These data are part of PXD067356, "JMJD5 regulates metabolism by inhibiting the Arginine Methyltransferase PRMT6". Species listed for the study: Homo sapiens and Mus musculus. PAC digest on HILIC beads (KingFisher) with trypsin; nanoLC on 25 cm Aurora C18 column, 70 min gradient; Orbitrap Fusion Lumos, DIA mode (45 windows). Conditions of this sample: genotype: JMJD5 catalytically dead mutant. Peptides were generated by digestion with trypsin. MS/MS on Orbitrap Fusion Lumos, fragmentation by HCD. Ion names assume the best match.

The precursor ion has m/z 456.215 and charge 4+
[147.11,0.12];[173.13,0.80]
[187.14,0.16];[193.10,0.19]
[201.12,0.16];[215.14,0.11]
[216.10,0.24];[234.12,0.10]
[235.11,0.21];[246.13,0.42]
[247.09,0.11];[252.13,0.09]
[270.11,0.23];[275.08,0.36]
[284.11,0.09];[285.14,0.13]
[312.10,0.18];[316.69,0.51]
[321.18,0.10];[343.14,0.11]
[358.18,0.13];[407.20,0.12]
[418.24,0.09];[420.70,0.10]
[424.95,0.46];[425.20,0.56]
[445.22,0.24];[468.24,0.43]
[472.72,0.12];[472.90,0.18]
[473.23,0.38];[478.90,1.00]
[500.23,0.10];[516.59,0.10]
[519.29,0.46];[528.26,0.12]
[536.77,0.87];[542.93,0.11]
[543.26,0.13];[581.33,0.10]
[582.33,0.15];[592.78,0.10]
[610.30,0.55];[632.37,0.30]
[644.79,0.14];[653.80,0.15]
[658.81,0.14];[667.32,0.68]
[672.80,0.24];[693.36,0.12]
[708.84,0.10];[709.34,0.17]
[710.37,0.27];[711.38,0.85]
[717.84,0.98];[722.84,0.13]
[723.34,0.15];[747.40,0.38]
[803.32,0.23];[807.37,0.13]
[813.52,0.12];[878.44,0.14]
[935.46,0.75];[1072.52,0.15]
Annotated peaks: y12+++ (478.90) | y12++ (717.84) | y9++ (536.77) | y8 (935.46) | y11++ (667.32) | y10++ (610.30) | y5++ (316.69) | y4 (519.29) | y8++ (468.24) | y6 (747.40) | b2 (275.08) | y5 (632.37) | y11+++ (445.22) | internal TN (216.10) | y12-NH3++ (709.34) | internal LT-CO (187.14) | y9 (1072.52) | y11-NH3++ (658.81) | y7 (878.44) | internal FH (285.14) | y9+++ (358.18) | y10+++ (407.20) | y9-NH3++ (528.26) | y1 (147.11) | internal LT (215.14) | a2 (247.09) | internal TNFH (500.23) | y12-H2O++ (708.84) | y13+++ (516.59) | y3 (418.24)
Peptide: NC(+57.02)LTNFHGMDLTRDK, 0.99
Mods: carbamidomethylation on C2; Elemental formula: C75H120N24O25S2; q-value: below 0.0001; Neutral mass: 1820.831 Da